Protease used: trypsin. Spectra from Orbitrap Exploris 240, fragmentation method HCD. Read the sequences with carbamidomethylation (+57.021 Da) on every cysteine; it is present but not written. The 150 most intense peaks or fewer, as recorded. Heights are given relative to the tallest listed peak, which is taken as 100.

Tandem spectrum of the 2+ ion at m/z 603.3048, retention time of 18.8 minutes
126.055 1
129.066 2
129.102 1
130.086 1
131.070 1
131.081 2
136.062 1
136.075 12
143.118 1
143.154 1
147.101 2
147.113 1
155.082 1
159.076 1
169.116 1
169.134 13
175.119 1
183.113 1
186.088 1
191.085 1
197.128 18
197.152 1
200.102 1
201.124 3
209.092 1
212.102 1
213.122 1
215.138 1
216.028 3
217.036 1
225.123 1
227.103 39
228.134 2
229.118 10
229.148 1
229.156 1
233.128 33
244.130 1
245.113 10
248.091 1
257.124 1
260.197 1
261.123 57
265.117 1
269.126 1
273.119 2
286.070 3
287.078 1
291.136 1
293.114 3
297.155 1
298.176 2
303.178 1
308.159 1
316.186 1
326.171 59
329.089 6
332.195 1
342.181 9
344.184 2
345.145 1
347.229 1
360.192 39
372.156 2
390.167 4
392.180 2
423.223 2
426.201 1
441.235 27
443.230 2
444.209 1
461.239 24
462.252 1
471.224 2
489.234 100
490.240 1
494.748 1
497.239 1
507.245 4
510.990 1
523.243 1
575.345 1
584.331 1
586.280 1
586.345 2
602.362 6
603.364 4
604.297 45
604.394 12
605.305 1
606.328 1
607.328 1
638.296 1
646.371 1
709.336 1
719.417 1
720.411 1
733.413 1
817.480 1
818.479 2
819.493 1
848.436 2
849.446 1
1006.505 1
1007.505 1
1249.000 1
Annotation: 129.07: b2 | 848.44: y8 | 733.41: y7 | 147.11: y1 | 1006.51: y10 | 462.25: y4 | 494.75: y10-H2O^2 | 129.10: y1-H2O | 200.10: b3 | 646.37: y6 | 1007.51: y10+i | 575.35: y5 | 347.23: y3 | 130.09: y1-NH3 | 260.20: y2 | 257.12: b4 | 849.45: y8+i
Top candidate: AGAGTDSAIDSLK (prob. 0.80)
Precursor neutral mass: 1204.595 Da